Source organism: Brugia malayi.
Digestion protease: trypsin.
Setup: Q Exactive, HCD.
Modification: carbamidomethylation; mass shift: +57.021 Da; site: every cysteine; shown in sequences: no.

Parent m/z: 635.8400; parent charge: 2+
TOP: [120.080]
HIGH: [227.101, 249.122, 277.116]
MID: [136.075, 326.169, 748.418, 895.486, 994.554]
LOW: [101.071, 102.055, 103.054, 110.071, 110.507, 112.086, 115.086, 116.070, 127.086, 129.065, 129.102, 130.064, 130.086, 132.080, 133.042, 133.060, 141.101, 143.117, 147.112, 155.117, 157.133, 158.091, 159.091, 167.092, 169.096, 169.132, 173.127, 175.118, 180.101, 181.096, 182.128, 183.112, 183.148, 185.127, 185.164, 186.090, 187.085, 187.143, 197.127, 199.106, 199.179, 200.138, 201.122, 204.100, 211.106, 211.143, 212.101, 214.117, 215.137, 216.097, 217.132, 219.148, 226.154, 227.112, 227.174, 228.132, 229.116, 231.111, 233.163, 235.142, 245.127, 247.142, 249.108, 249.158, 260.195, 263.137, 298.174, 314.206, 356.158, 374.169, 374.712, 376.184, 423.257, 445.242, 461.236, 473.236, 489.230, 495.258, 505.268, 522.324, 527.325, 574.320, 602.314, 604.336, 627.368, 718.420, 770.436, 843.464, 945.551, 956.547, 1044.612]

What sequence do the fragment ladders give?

The neutral mass calculated from the precursor m/z 635.8400 and charge 2+ is 1269.665 Da.

y series, C-terminal end first, starting from the mass of water plus a proton (19.018):
y1 147.112: +128.094 = K
y2 260.195: +113.083 = L/I
y3 423.257: +163.062 = Y
y4 522.324: +99.067 = V
y6 748.418: +226.094 = tentatively E + P, order unknown
y7 895.486: +147.068 = F
y8 994.554: +99.068 = V
From the last y ion to the whole peptide (MH+): 276.12 = tentatively E + F, order unknown

b fragments, read from the N-terminus, starting with one proton (1.007):
b2 277.116: +276.109 = tentatively E + F, order unknown
b3 376.184: +99.068 = V

From these steps alone: <276.109>VF<226.094>VYLK. Any L could be I.

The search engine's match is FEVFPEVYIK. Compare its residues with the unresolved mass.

FE weighs 276.111, for the gap of 276.109.
PE weighs 226.095, for the gap of 226.094.
Calculated mass 1269.665 Da; observed 1269.665 Da.

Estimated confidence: 99%
Assignments: imm. F at 120.080 | b2 at 277.116 | a2 at 249.122 | internal PE at 227.101 | internal PEV at 326.169 | y6 at 748.418 | imm. Y at 136.075 | y8 at 994.554 | y7 at 895.486 | internal PE-CO at 199.106 | y1 at 147.112 | b3 at 376.184 | y1-H2O at 129.102 | imm. E at 102.055 | internal PEVY at 489.230 | internal EV-CO at 201.122 | y3 at 423.257 | internal VF-CO at 219.148 | y1-NH3 at 130.086 | y4 at 522.324 | internal FPE at 374.169 | internal FP at 245.127 | internal EV at 229.116 | internal VY at 263.137 | internal EVFP at 473.236 | y2 at 260.195 | y6^2 at 374.712 | internal VY-CO at 235.142 | internal FP-CO at 217.132 | internal EV-H2O at 211.106 | internal VF at 247.142 | internal PEVYI at 602.314 | internal FPE-H2O at 356.158